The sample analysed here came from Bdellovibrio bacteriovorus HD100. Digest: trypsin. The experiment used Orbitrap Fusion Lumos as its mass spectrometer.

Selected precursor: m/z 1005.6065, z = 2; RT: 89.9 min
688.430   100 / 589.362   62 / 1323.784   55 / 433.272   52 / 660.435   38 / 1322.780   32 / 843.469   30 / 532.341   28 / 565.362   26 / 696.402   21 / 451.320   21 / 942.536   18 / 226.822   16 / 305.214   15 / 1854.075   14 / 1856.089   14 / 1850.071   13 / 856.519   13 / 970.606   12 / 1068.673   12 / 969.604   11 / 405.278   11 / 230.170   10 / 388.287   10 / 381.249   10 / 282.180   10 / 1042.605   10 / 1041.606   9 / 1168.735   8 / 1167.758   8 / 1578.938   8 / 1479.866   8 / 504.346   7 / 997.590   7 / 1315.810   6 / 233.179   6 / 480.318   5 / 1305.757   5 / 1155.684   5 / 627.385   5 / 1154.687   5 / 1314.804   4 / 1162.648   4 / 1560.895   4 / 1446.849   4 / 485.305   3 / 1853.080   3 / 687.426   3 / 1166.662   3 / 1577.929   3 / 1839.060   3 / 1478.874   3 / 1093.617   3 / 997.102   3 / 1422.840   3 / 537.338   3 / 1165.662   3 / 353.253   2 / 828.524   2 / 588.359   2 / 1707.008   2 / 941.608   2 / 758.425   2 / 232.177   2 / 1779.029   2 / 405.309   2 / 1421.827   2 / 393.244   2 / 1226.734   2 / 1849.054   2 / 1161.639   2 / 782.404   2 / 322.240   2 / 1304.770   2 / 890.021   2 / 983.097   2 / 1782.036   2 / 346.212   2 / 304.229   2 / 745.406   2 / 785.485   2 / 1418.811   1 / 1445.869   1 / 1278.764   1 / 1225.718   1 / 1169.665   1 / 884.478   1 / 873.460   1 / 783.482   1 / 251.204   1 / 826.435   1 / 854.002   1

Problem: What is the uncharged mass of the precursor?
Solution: Subtract 1.00728 from the m/z and multiply the result by 2: 2009.198 Da.

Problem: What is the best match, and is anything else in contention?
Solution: (tmtpro)-QVGVPALVVFMNK(tmtpro)
ID confidence: 99%

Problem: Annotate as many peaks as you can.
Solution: 282.180 [internal PAL]; 305.214 [intact tag]; 346.212 [internal VVF]; 381.249 [internal VPAL]; 405.278 [a1]; 433.272 [b1]; 451.320 [y1]; 480.318 [internal PALVV]; 504.346 [a2]; 532.341 [b2]; 565.362 [y2]; 589.362 [b3]; 627.385 [internal PALVVF]; 660.435 [a4]; 688.430 [b4]; 696.402 [y3]; 785.485 [b5]; 826.435 [y4-NH3]; 828.524 [a6]; 843.469 [y4]; 856.519 [b6]; 941.608 [a7]; 942.536 [y5]; 969.604 [b7]; 970.606 [b7+i]; 997.102 [p-NH3^2]; 1041.606 [y6]; 1042.605 [y6+i]; 1068.673 [b8]; 1154.687 [y7]; 1155.684 [y7+i]; 1225.718 [y8]; 1305.757 [y9-NH3]; 1314.804 [b10]; 1315.810 [b10+i]; 1322.780 [y9]; 1478.874 [y11]; 1577.929 [y12]

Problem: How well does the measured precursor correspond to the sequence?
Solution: The error is -0.4 ppm relative to the theoretical m/z of 1005.6069.

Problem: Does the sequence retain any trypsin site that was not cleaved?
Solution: Count: 0.

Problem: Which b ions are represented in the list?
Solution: b1, b2, b3, b4, b5, b6, b7, b8 and b10.